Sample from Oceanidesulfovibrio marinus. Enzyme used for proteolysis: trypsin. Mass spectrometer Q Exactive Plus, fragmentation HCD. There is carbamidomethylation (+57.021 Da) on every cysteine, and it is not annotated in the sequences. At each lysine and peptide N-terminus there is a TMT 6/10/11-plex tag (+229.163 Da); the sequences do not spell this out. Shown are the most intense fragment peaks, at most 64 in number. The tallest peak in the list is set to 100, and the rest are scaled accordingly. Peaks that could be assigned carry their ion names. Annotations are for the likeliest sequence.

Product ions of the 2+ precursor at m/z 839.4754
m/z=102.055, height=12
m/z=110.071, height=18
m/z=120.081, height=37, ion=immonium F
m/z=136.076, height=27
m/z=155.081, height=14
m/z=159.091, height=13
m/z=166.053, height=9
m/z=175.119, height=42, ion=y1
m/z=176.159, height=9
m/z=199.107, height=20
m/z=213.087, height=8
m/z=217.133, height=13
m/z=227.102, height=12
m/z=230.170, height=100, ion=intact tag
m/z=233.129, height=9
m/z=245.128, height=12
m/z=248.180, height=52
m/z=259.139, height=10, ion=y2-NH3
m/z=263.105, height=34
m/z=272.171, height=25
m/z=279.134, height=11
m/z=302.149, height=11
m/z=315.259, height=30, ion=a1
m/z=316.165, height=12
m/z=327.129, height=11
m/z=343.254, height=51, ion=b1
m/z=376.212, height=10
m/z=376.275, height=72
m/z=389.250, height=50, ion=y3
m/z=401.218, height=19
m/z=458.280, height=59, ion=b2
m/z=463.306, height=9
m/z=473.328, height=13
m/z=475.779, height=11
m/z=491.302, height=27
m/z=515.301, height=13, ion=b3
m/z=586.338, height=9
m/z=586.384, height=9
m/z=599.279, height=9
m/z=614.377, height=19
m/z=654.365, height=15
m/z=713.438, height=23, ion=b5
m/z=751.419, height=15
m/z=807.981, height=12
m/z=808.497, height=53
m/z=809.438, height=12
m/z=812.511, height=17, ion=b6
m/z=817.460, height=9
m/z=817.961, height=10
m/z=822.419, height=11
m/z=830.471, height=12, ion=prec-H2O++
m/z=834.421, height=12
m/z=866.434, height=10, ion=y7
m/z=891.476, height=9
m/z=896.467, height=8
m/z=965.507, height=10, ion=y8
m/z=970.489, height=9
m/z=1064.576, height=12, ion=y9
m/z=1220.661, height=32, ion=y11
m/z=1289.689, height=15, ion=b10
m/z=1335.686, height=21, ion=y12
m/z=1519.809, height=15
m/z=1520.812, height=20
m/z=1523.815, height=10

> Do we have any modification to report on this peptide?
No, nothing to report.

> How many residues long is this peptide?
The peptide is 13 residues long.

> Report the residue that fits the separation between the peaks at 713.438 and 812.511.
The match is valine (V): gap 99.073, residue mass 99.068.

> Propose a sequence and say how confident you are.
1. IDGVVVTFNDITR (99%)

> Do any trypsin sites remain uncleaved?
No.

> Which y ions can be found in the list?
y1, y3, y7, y8, y9, y11 and y12.

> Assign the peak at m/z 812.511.
The peak at m/z 812.511 is assigned to b6, which represents the first 6 residues (IDGVVV), charge 1+.